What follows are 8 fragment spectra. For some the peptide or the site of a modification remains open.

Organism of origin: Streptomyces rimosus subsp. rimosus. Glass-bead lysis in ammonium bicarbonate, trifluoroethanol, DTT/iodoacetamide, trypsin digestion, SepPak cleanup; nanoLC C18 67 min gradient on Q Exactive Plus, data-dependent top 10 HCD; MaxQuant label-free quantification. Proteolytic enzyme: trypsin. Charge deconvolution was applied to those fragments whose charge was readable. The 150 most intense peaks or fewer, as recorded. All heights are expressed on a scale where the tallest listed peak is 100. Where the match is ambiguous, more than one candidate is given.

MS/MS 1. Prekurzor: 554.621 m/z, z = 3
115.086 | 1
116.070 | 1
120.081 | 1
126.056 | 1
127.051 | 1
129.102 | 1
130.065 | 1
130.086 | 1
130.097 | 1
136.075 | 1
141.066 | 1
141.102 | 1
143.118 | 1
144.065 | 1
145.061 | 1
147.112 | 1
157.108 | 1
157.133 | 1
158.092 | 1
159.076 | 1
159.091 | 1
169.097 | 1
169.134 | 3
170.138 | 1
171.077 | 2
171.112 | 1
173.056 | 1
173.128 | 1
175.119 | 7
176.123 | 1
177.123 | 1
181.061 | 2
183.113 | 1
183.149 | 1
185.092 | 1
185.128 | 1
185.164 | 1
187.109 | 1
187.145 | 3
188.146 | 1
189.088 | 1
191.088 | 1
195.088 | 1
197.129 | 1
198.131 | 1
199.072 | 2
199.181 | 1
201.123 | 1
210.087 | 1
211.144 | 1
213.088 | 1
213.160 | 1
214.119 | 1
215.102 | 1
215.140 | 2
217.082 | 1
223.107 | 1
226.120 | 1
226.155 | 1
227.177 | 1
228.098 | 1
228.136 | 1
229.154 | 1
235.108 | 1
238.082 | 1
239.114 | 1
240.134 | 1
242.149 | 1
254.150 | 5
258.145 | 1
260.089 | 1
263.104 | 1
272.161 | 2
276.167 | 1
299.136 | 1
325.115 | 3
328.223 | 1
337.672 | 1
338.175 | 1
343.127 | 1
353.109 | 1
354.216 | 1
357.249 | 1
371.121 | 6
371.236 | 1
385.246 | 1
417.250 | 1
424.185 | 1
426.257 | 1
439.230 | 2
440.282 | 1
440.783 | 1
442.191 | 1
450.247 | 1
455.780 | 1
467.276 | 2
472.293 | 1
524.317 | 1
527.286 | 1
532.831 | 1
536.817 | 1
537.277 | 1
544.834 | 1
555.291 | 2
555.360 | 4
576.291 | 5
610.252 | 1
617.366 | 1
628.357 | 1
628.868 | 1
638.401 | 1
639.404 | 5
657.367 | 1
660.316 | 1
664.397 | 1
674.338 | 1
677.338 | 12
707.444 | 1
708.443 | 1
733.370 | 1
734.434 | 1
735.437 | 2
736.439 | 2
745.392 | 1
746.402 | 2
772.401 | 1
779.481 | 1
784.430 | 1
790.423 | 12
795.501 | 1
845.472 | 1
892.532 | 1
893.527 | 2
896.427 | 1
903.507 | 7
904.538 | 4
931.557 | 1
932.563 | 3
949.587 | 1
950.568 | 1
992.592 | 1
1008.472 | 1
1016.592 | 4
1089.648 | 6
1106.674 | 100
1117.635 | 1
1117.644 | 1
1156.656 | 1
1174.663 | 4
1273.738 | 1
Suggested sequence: ESGDVGTLLITHYTR, 0.99
Peak annotations:
| m/z | ion |
|---|---|
| 136.075 | Imm-Y |
| 157.108 | y1-H2O |
| 158.092 | y1-NH3 |
| 175.119 | y1 |
| 176.123 | y1 13C |
| 189.088 | a2 |
| 199.072 | b2-H2O |
| 217.082 | b2 |
| 240.134 | internal VGT-H2O |
| 254.150 | internal GTL-H2O |
| 258.145 | internal VGT |
| 260.089 | internal SGD |
| 272.161 | internal GTL |
| 276.167 | y2 |
| 328.223 | internal TLL |
| 371.121 | b4-H2O |
| 385.246 | internal GTLL |
| 439.230 | y3 |
| 576.291 | y4 |
| 628.357 | y11-H2O²⁺ |
| 660.316 | y5-NH3 |
| 677.338 | y5 |
| 790.423 | y6 |
| 903.507 | y7 |
| 1016.592 | y8 |
| 1117.644 | y9 |
| 1156.656 | y10-H2O |
| 1174.663 | y10 |
| 1273.738 | y11 |

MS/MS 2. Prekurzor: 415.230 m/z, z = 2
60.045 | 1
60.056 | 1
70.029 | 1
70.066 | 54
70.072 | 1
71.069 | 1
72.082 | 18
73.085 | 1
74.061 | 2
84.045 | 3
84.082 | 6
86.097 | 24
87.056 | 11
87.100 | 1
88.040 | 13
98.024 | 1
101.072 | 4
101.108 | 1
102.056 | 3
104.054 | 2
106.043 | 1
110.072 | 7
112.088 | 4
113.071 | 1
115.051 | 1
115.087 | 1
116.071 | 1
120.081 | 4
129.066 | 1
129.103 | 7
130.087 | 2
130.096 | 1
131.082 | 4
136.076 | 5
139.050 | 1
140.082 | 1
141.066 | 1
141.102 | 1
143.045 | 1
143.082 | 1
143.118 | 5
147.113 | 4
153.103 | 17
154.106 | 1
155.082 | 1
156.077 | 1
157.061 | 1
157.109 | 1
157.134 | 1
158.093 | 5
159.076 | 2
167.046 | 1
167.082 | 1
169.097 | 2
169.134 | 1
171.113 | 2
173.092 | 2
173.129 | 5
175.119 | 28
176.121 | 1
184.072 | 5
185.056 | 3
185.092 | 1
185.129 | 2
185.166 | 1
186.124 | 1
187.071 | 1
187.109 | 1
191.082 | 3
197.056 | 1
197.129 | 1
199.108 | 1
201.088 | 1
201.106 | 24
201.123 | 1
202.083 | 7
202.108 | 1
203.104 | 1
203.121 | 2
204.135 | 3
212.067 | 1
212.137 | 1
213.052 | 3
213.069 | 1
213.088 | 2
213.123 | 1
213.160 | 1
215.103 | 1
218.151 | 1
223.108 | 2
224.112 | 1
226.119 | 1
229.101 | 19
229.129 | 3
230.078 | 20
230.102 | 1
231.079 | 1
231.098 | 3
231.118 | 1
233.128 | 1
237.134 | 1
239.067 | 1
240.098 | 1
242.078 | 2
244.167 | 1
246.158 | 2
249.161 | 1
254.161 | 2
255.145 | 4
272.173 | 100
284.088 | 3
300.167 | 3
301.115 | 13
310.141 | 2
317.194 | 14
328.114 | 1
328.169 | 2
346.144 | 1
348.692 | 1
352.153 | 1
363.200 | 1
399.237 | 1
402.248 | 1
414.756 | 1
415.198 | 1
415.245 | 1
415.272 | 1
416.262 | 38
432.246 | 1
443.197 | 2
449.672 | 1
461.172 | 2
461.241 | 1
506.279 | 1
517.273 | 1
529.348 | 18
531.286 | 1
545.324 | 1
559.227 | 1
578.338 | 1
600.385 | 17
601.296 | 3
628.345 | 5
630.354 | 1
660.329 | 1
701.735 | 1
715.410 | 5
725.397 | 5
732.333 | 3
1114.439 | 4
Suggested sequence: NDALVAAR, 0.99
Peak annotations:
| m/z | ion |
|---|---|
| 72.082 | Imm-V |
| 73.085 | Imm-V 13C |
| 86.097 | Imm-L/I |
| 87.056 | a1 |
| 87.100 | Imm-L/I 13C |
| 88.040 | Imm-D |
| 112.088 | Imm-R-NH3 |
| 157.109 | y1-H2O |
| 158.093 | y1-NH3 |
| 175.119 | y1 |
| 176.121 | y1 13C |
| 202.083 | a2 |
| 212.067 | b2-H2O |
| 213.052 | b2-NH3 |
| 229.129 | y2-NH3 |
| 230.078 | b2 |
| 231.079 | b2 13C |
| 246.158 | y2 |
| 284.088 | b3-NH3 |
| 300.167 | y3-NH3 |
| 301.115 | b3 |
| 317.194 | y3 |
| 399.237 | y4-NH3 |
| 529.348 | y5 |
| 600.385 | y6 |
| 715.410 | y7 |

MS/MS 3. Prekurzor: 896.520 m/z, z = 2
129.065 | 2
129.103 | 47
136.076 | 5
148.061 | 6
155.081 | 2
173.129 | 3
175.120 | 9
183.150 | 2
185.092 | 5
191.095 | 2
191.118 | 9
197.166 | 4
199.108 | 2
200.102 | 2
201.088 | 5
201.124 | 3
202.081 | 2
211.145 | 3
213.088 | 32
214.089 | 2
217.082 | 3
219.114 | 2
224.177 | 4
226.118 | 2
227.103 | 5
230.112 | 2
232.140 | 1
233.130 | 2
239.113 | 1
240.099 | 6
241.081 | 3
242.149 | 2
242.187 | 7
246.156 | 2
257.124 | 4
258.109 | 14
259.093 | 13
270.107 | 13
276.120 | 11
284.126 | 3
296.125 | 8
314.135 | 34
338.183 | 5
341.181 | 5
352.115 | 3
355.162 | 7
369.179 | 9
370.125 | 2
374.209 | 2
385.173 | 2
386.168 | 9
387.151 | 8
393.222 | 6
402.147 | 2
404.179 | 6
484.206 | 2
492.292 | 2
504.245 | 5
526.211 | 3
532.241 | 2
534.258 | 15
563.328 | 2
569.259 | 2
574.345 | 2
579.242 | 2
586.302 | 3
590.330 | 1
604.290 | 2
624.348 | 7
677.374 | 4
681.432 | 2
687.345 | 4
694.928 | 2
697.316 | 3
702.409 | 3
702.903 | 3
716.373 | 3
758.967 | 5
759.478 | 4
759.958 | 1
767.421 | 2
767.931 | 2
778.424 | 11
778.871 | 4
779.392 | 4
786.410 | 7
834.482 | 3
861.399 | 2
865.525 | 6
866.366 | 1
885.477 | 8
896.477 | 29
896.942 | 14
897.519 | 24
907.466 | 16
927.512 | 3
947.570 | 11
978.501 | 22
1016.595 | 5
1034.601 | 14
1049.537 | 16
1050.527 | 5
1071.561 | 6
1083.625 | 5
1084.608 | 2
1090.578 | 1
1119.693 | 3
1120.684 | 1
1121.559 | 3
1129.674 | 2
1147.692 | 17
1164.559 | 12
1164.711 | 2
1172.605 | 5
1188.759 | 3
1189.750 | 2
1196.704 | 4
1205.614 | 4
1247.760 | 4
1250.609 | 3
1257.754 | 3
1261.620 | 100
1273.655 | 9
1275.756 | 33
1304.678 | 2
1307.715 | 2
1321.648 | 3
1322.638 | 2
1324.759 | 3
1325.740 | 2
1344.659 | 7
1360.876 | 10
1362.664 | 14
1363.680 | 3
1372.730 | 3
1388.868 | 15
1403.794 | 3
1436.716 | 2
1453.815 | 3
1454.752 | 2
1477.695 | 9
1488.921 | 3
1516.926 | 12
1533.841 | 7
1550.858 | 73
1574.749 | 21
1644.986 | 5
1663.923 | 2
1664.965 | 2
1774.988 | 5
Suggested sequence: KLPEQLRPLLSIQQE, 0.99
Peak annotations:
| m/z | ion |
|---|---|
| 148.061 | y1 |
| 224.177 | b2-H2O |
| 242.187 | b2 |
| 258.109 | y2-H2O |
| 259.093 | y2-NH3 |
| 276.120 | y2 |
| 355.162 | internal PEQ |
| 386.168 | y3-H2O |
| 387.151 | y3-NH3 |
| 404.179 | y3 |
| 604.290 | y5 |
| 624.348 | internal PEQLR |
| 758.967 | b13²⁺ |
| 767.421 | y13-NH3²⁺ |
| 865.525 | b7 |
| 927.512 | y8 |
| 1083.625 | y9 |
| 1188.759 | b10 |
| 1196.704 | y10 |
| 1324.759 | y11 |
| 1360.876 | a12 |
| 1388.868 | b12 |
| 1453.815 | y12 |
| 1488.921 | a13 |
| 1516.926 | b13 |
| 1533.841 | y13-NH3 |
| 1550.858 | y13 |
| 1644.986 | b14 |

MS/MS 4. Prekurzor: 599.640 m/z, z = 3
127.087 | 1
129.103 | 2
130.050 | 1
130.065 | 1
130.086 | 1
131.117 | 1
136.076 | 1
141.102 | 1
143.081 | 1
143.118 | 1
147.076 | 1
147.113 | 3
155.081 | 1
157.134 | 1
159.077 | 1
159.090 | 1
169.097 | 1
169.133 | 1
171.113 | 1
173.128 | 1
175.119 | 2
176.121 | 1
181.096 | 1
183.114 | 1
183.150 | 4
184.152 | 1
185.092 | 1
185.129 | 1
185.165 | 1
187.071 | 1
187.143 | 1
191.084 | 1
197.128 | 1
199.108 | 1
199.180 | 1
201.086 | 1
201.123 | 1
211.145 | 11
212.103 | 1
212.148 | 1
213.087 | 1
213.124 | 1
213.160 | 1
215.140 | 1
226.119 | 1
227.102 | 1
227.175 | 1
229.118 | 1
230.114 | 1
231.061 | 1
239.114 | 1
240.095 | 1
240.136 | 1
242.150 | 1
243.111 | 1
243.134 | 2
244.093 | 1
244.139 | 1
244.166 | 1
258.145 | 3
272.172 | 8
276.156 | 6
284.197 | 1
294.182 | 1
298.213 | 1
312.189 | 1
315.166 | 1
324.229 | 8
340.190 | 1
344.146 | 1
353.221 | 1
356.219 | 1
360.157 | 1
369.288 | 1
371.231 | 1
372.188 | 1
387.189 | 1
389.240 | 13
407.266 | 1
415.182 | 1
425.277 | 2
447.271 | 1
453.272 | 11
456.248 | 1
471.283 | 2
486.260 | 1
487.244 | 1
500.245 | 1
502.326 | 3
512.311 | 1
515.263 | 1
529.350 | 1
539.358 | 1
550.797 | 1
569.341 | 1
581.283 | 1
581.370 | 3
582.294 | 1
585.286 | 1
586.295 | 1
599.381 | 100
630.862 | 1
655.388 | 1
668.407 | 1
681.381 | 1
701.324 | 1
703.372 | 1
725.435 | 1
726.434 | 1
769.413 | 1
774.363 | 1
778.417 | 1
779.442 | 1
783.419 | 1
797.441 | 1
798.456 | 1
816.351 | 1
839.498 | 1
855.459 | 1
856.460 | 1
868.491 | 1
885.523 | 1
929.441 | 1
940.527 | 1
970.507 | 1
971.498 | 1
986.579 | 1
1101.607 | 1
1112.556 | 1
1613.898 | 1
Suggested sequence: LALVAAEEALDDAGADPR, 0.90
Peak annotations:
| m/z | ion |
|---|---|
| 157.134 | a2 |
| 175.119 | y1 |
| 176.121 | y1 13C |
| 185.129 | b2 |
| 272.172 | y2 |
| 298.213 | b3 |
| 515.263 | y5 |
| 539.358 | b6 |
| 586.295 | y6 |
| 668.407 | b7 |
| 701.324 | y7 |
| 779.442 | b8-H2O |
| 797.441 | b8 |
| 816.351 | y8 |
| 868.491 | b9 |
| 929.441 | y9 |

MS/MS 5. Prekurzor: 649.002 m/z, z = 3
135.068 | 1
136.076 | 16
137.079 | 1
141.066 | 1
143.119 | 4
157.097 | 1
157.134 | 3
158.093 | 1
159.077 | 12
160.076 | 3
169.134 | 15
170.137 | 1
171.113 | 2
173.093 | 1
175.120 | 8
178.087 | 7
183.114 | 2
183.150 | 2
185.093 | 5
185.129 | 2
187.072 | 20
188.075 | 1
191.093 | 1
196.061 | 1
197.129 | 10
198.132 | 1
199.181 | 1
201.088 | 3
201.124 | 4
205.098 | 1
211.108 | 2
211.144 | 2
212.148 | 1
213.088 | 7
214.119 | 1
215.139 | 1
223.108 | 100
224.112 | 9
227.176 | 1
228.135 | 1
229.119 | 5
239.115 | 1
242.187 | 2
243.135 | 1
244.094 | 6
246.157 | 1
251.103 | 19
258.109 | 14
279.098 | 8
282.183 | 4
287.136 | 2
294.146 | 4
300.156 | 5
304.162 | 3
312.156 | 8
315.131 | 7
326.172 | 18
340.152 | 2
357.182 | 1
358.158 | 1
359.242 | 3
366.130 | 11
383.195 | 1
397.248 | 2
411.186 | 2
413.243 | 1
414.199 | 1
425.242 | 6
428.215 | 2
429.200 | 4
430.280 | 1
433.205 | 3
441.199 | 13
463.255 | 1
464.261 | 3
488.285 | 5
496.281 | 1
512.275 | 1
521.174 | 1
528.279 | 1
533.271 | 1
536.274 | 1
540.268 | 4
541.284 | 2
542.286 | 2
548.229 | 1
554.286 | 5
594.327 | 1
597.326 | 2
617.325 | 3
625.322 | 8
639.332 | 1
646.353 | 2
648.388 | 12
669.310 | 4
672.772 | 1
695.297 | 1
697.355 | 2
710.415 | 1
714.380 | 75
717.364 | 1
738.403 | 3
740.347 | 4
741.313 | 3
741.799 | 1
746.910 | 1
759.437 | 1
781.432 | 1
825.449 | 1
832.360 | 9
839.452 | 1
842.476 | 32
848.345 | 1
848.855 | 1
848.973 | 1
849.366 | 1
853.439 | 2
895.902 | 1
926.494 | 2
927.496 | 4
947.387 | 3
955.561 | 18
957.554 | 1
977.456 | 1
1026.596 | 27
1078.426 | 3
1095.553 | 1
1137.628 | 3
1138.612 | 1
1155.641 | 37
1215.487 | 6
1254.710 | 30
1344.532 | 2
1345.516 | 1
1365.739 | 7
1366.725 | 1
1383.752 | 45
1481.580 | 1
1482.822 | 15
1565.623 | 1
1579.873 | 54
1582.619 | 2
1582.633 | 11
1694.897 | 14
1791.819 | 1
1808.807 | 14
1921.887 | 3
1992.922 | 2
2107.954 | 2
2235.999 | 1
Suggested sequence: SYDPVEVEALKPEEIAR, 0.99
Peak annotations:
| m/z | ion |
|---|---|
| 136.076 | Imm-Y |
| 137.079 | Imm-Y 13C |
| 157.134 | internal AL-CO |
| 158.093 | y1-NH3 |
| 169.134 | internal PV-CO |
| 170.137 | internal PV-CO 13C |
| 173.093 | internal EA-CO |
| 175.120 | y1 |
| 185.093 | internal DP-CO |
| 185.129 | internal AL |
| 197.129 | internal PV |
| 198.132 | internal PV 13C |
| 201.088 | internal EA |
| 201.124 | internal VE-CO |
| 211.108 | internal VE-H2O |
| 213.088 | internal DP |
| 215.139 | internal EI-CO |
| 223.108 | a2 |
| 224.112 | a2 13C |
| 229.119 | internal VE |
| 242.187 | internal LK |
| 243.135 | internal EI |
| 246.157 | y2 |
| 251.103 | b2 |
| 279.098 | internal YD |
| 300.156 | internal VEA |
| 312.156 | internal DPV |
| 326.172 | internal PVE |
| 359.242 | y3 |
| 366.130 | b3 |
| 413.243 | internal VEAL |
| 425.242 | internal PVEV |
| 429.200 | internal EVEA |
| 441.199 | internal DPVE |
| 488.285 | y4 |
| 540.268 | internal PEEIA |
| 554.286 | internal PVEVE |
| 617.325 | y5 |
| 625.322 | internal PVEVEA |
| 697.355 | y6-NH3 |
| 714.380 | y6 |
| 781.432 | y14-H2O²⁺ |
| 825.449 | y7-NH3 |
| 842.476 | y7 |
| 955.561 | y8 |
| 1026.596 | y9 |
| 1137.628 | y10-H2O |
| 1138.612 | y10-NH3 |
| 1155.641 | y10 |
| 1254.710 | y11 |
| 1365.739 | y12-H2O |
| 1366.725 | y12-NH3 |
| 1383.752 | y12 |
| 1482.822 | y13 |
| 1579.873 | y14 |
| 1694.897 | y15 |

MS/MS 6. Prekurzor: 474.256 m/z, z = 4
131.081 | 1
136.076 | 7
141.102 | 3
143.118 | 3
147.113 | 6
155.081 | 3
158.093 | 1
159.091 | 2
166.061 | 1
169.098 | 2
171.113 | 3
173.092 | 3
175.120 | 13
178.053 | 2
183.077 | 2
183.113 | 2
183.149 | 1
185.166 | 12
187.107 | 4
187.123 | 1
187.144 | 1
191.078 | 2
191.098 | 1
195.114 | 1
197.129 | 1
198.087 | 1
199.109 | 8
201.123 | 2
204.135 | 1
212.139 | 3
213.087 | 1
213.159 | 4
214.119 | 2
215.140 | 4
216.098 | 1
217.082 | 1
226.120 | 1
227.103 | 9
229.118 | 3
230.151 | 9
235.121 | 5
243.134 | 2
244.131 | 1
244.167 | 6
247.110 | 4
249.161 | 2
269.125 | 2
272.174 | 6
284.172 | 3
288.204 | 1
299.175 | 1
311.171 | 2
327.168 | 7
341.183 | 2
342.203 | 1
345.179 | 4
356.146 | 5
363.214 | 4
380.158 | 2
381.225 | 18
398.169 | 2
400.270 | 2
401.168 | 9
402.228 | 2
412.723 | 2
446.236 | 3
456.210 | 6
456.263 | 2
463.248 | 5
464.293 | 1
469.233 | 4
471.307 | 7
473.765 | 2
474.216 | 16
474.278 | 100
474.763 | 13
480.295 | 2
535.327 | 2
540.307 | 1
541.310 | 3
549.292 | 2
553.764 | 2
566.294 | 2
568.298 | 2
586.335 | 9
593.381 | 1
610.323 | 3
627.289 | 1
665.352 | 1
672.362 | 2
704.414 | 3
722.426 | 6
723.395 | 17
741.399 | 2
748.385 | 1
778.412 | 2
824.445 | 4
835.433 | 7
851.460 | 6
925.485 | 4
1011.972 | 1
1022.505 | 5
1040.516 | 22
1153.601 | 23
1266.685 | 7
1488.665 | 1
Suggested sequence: VLEAGGTLLDTTHDAKPR, 0.99
Peak annotations:
| m/z | ion |
|---|---|
| 158.093 | y1-NH3 |
| 175.120 | y1 |
| 185.166 | a2 |
| 187.144 | internal TL-CO |
| 197.129 | internal TL-H2O |
| 198.087 | internal GGT-H2O |
| 201.123 | internal LD-CO |
| 213.159 | b2 |
| 215.140 | internal TL |
| 216.098 | internal GGT |
| 217.082 | internal DT |
| 229.118 | internal LD |
| 243.134 | internal LE |
| 272.174 | y2 |
| 342.203 | b3 |
| 400.270 | y3 |
| 412.723 | y7²⁺ |
| 463.248 | y8²⁺ |
| 471.307 | y4 |
| 568.298 | y10-H2O²⁺ |
| 586.335 | y5 |
| 610.323 | b7-H2O |
| 723.395 | y6 |
| 741.399 | y14²⁺ |
| 824.445 | y7 |
| 851.460 | b17-H2O²⁺ |
| 925.485 | y8 |
| 1022.505 | y9-H2O |
| 1040.516 | y9 |
| 1153.601 | y10 |
| 1266.685 | y11 |

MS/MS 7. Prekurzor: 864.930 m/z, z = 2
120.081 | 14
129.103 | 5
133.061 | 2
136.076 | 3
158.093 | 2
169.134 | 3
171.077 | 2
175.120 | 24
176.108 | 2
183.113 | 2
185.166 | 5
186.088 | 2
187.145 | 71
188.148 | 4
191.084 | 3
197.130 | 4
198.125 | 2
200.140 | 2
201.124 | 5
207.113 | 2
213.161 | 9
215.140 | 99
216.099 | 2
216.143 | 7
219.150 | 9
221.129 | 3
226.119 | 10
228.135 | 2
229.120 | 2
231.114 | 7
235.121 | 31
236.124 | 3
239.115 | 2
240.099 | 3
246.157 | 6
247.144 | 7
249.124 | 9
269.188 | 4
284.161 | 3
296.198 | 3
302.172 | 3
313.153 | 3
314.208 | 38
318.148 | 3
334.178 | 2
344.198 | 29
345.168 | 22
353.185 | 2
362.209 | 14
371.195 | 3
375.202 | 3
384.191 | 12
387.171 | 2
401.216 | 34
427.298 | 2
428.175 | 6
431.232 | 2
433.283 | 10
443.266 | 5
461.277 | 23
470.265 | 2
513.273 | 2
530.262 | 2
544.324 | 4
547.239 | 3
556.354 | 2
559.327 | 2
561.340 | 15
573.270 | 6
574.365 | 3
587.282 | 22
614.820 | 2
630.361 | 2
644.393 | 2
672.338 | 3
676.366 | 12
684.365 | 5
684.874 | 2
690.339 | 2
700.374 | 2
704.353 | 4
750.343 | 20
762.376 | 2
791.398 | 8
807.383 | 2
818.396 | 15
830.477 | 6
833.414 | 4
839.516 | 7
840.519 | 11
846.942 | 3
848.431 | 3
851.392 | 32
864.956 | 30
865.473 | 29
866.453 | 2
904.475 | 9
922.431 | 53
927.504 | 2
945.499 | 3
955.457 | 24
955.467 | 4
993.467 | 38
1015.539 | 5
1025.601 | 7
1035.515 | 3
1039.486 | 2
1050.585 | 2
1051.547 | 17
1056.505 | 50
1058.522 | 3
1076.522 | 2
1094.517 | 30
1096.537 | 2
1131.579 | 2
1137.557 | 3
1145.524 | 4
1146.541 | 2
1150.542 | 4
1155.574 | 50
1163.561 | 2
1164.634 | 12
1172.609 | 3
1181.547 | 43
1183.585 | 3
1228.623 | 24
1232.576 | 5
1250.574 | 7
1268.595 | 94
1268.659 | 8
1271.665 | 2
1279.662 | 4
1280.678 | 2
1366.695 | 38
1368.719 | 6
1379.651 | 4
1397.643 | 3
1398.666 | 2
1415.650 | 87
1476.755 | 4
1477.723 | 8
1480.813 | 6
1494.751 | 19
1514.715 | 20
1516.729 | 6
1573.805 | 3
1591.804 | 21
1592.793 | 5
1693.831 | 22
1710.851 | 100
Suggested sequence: TLVFSSTAATYGEPER, 0.99
Peak annotations:
| m/z | ion |
|---|---|
| 120.081 | Imm-F |
| 136.076 | Imm-Y |
| 158.093 | y1-NH3 |
| 175.120 | y1 |
| 185.166 | internal LV-CO |
| 187.145 | a2 |
| 188.148 | a2 13C |
| 197.130 | b2-H2O |
| 213.161 | internal LV |
| 215.140 | b2 |
| 216.143 | b2 13C |
| 219.150 | internal VF-CO |
| 247.144 | internal VF |
| 296.198 | b3-H2O |
| 314.208 | b3 |
| 334.178 | internal VFS |
| 384.191 | y3-NH3 |
| 401.216 | y3 |
| 433.283 | a4 |
| 443.266 | b4-H2O |
| 461.277 | b4 |
| 530.262 | y4 |
| 587.282 | y5 |
| 750.343 | y6 |
| 851.392 | y7 |
| 922.431 | y8 |
| 993.467 | y9 |
| 1094.517 | y10 |
| 1181.547 | y11 |
| 1250.574 | y12-H2O |
| 1397.643 | y13-H2O |
| 1415.650 | y13 |
| 1514.715 | y14 |

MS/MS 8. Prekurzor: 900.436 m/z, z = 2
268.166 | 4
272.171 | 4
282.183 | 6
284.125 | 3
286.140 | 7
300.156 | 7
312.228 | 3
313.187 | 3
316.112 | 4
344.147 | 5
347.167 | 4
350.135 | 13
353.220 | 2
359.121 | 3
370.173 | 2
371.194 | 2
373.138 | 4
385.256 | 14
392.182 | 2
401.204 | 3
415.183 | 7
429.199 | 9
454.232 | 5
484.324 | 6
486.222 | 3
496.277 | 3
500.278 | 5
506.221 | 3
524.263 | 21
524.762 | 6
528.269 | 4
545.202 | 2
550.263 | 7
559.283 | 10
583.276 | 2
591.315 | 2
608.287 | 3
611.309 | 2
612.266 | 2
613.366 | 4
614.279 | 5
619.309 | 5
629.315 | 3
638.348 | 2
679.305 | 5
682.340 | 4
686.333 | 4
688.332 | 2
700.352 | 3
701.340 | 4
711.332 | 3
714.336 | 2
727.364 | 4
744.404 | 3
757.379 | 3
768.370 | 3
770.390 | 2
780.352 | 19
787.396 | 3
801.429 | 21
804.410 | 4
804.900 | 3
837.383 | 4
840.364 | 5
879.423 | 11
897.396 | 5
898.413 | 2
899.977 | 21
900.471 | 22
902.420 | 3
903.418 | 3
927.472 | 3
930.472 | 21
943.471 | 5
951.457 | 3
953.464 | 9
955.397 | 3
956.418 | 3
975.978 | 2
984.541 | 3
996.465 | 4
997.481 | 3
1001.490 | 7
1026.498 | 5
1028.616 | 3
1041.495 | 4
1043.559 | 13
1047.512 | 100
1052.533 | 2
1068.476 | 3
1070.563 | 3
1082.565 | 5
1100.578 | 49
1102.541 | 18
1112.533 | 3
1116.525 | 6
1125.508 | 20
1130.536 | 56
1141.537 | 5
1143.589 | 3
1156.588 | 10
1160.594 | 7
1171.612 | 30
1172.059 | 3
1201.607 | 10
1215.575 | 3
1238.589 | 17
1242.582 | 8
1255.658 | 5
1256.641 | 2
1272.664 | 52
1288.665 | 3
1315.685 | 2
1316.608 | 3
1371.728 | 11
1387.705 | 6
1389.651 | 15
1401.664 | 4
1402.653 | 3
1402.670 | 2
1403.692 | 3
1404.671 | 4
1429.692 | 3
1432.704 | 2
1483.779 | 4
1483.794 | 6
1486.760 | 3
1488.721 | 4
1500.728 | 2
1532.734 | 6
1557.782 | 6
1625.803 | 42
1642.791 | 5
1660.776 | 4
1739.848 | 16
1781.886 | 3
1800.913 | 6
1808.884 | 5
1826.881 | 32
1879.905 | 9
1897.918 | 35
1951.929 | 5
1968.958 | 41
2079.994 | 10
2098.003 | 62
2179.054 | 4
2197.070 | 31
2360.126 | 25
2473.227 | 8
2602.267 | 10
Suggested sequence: AGIEDPVLC(+57.02)FDAHLSR, 0.60
Peak annotations:
| m/z | ion |
|---|---|
| 371.194 | b4 |
| 486.222 | b5 |
| 583.276 | b6 |
| 682.340 | b7 |
| 1102.541 | b10 |
| 1429.692 | y12 |